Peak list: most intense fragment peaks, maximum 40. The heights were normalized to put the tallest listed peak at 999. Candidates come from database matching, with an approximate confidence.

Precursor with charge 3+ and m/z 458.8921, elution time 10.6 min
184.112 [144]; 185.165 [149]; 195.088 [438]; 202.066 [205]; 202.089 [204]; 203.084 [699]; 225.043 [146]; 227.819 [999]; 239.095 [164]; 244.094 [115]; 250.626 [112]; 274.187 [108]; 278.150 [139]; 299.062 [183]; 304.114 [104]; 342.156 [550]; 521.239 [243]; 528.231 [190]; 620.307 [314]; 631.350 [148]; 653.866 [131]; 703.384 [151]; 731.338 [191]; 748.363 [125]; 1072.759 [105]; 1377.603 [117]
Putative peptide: GHFWVQVDQMK
Confidence in the match: almost certain
Molecular formula: C63H91N17O16S
Theoretical neutral mass: 1373.6550 Da
Precursor mass error: -0.4 ppm
Share of listed intensity explained: 35%
Cleavages seen: 7 of 10
Neutral mass: 1373.654 Da
Peaks accounted for:
184.112 [144] <n/a>; 185.165 [149] <n/a>; 195.088 [438] <b2>; 202.066 [205] <n/a>; 202.089 [204] <n/a>; 203.084 [699] <n/a>; 225.043 [146] <n/a>; 227.819 [999] <n/a>; 239.095 [164] <n/a>; 244.094 [115] <n/a>; 250.626 [112] <n/a>; 274.187 [108] <n/a>; 278.150 [139] <y2>; 299.062 [183] <n/a>; 304.114 [104] <n/a>; 342.156 [550] <b3>; 521.239 [243] <y4>; 528.231 [190] <b4>; 620.307 [314] <y5>; 631.350 [148] <n/a>; 653.866 [131] <n/a>; 703.384 [151] <n/a>; 731.338 [191] <y6-NH3>; 748.363 [125] <y6>; 1072.759 [105] <n/a>; 1377.603 [117] <n/a>

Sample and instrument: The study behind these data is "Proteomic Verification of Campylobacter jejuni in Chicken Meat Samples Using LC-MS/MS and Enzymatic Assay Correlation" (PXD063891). This sample is of Campylobacter jejuni origin. Conditions of this sample: material: bacterial colonies isolated from retail chicken meat; medium: selective agar, microaerobic, 37 °C; extract: whole-cell lysate, in-gel trypsin digest. Protease: trypsin. Spectra were acquired on Orbitrap Exploris 240.